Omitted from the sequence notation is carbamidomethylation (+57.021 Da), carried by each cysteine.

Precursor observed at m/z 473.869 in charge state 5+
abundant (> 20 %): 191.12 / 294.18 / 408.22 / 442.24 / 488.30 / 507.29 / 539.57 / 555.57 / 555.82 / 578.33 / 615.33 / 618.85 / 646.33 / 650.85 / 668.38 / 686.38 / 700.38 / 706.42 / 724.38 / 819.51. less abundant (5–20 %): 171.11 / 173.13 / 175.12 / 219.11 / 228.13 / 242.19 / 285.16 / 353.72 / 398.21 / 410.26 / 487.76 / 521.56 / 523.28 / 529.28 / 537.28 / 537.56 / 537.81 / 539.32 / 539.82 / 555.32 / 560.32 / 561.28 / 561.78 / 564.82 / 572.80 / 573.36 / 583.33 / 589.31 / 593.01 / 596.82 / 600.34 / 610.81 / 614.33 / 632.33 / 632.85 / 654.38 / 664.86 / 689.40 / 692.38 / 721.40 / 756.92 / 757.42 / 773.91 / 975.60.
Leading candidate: FAVRDM(+15.99)RQTVAVGVIKAVNFK
Confidence: very high
Chemical formula: C106H177N31O28S
From protein: Elongation factor 1-alpha 1 (eEF1alpha1, P08736)
Residues: 424-444
Protein's organism: Drosophila melanogaster
Order taken from the database: F1-A2, V3-D5, M6-T9, F20-K21
Assigned peaks: {"y2": 294.18, "y3": 408.22, "y4": 507.29, "y5": 578.33, "y6": 706.42, "y6(2+)": 353.72, "y7": 819.51, "y7(2+)": 410.26, "y9": 975.60, "y9(2+)": 488.30, "y11(2+)": 573.36, "y16(3+)": 593.01, "b2": 219.11, "b5": 589.31, "b9(2+)": 561.28, "b10(2+)": 610.81, "b11(2+)": 646.33, "b13(2+)": 724.38, "b14(2+)": 773.91, "y6-NH3": 689.40, "a2": 191.12, "internal AV": 171.11, "internal AVG": 228.13, "internal IK": 242.19, "internal AVN": 285.16, "internal AVRD": 442.24, "b9(2+) iso1": 561.78}

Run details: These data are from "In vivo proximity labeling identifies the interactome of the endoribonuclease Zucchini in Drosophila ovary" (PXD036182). Sample species: Drosophila melanogaster. Sample details: material: ovary; genotype: transgenic Zucchini-TurboID; treatment: bait: Zucchini-TurboID; extract: streptavidin-enriched biotinylated peptides. Enzyme: trypsin. The mass spectrometer used was Orbitrap Eclipse, with HCD as the fragmentation method.